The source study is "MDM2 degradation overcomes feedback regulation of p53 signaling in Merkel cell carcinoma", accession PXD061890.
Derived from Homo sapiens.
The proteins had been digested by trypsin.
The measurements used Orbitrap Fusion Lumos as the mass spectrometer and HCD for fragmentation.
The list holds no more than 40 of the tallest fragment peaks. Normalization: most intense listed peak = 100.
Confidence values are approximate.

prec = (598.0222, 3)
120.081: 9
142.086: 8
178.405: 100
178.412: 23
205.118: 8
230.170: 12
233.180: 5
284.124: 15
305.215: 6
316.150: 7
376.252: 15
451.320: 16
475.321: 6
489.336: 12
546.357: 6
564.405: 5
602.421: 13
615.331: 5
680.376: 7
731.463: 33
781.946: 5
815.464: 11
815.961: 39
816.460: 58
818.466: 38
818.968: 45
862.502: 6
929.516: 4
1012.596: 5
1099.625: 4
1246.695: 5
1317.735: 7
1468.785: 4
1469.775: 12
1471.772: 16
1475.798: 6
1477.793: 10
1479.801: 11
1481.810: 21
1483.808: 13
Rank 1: [+304.2071]-AVAFSPVTELK[+304.2071] + a sodium ion in place of a proton (+21.982 Da) (site open) (prob. 0.75)
Fragment ions: y1 451.32 | y2 564.41 | y6 1012.60 | y7 1099.63 | y8 1246.70 | y9 1317.74 | b1 376.25 | b2 475.32 | b3 546.36 | F immonium 120.08 | tag ion 305.22